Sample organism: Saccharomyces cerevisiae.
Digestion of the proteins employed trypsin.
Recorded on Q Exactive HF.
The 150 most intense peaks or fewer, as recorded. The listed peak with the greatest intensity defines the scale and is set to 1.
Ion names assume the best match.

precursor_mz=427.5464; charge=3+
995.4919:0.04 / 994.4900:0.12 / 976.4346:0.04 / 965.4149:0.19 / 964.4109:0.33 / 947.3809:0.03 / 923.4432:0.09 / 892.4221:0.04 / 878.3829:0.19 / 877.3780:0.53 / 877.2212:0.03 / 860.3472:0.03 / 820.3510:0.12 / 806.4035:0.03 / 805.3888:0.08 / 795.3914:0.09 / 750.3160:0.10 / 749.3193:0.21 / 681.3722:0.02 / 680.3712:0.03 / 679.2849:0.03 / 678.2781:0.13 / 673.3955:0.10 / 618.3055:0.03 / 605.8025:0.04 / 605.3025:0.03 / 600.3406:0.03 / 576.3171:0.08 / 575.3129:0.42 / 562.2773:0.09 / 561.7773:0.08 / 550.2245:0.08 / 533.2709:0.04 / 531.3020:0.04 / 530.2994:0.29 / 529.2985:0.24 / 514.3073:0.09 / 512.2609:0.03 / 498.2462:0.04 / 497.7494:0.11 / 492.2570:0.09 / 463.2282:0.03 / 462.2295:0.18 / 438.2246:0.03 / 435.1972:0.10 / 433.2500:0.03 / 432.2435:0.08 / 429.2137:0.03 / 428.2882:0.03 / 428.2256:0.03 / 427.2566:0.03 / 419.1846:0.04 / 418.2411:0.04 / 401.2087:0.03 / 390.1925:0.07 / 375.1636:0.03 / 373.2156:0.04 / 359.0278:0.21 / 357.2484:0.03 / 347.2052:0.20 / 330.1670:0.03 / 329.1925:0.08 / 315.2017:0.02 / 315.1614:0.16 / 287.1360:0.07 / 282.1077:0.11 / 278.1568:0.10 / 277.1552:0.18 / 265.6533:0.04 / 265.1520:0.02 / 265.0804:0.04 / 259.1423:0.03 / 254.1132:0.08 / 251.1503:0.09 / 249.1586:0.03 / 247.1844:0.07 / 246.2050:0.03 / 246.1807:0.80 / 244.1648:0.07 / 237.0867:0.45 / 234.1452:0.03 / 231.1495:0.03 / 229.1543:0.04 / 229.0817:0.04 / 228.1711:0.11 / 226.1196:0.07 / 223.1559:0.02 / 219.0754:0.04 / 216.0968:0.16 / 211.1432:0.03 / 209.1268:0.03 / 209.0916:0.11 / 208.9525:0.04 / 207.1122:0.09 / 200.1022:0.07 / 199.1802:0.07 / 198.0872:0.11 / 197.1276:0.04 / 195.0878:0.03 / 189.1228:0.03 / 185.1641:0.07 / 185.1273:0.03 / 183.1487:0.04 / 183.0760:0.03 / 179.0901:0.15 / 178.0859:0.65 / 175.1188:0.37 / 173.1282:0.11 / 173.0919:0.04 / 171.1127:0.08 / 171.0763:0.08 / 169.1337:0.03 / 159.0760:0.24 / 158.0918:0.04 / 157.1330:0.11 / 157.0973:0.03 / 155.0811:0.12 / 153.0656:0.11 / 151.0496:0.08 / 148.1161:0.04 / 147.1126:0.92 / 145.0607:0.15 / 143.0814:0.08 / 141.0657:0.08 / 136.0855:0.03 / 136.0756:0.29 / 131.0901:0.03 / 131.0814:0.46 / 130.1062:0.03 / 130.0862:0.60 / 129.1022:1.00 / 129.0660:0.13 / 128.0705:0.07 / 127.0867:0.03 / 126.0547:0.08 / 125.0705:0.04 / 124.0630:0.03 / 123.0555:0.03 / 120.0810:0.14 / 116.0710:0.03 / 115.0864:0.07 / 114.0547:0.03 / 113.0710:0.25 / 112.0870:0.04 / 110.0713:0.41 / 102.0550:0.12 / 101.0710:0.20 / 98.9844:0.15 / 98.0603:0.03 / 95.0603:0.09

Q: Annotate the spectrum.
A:
y1 147.1126
y2 246.1807
y5 680.3712
y6 795.3914
y7 923.4432
y7++ 462.2295
y8 994.4900
y8++ 497.7494
y9++ 533.2709
y10++ 561.7773
y11++ 605.3025
b2 159.0760
b3 216.0968
b4 287.1360
y1-H2O 129.1022
y1-NH3 130.0862
y2-H2O 228.1711
y2-NH3 229.1543
b2-H2O 141.0657
b3-H2O 198.0872
a2 131.0814
int GAA 200.1022
int DRY 435.1972
int DRYD 550.2245
Q immonium 101.0710
R-NH3 immonium 112.0870
Y immonium 136.0756
y1-H2O isotope 130.1062
y1-NH3 isotope 131.0901
y1 isotope 148.1161
y2 isotope 247.1844
y8++ isotope 498.2462
y10++ isotope 562.2773
y11++ isotope 605.8025
y5 isotope 681.3722
y8 isotope 995.4919

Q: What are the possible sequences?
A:
1. ASGAAQDRYDVK - 99%

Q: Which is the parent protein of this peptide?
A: RHO1 GDP-GTP exchange protein 1 (ROM1, P53046), residues 651 to 662.

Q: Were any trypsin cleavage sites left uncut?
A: Yes; the enzyme missed 1, after R8.